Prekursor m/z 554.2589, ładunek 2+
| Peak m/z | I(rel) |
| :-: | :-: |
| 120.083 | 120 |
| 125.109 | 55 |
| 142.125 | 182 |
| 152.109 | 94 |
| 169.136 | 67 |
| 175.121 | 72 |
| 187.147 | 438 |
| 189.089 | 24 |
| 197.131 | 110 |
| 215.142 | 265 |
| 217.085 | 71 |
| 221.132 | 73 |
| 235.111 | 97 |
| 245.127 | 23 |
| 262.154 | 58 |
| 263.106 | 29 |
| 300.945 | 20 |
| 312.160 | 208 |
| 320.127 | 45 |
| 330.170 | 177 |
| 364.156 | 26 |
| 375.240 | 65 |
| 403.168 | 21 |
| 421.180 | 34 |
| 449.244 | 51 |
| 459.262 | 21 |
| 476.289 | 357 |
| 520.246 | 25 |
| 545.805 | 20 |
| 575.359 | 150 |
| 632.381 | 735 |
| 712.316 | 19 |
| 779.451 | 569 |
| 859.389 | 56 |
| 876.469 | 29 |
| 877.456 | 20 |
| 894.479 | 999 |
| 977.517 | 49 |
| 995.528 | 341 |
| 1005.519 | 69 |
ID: TFFNEYMR
Chance of being right: 0.90
Elemental formula: C51H70N12O14S
Theoretical neutral mass: 1106.4855 Da
Mass error: +16.0 ppm
Intensity explained: 6%
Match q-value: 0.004
Observed mass: 1106.503 Da
Order not shown by the fragments: T1-F2, N4-M7
Matched peaks: 120.083 [F immonium]; 175.121 [y(1)]; 221.132 [a(2)]; 421.180 [y(6)-H2O++]; 712.316 [y(5)]; 859.389 [y(6)]

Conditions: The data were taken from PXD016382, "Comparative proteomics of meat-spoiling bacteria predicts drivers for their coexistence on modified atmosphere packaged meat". Conditions of this sample: material: bacterial cells; medium: meat simulation medium; time: exponential growth phase. The peptides come from proteins digested with trypsin. For these measurements the instrument was Q Exactive HF-X and fragmentation was done by HCD.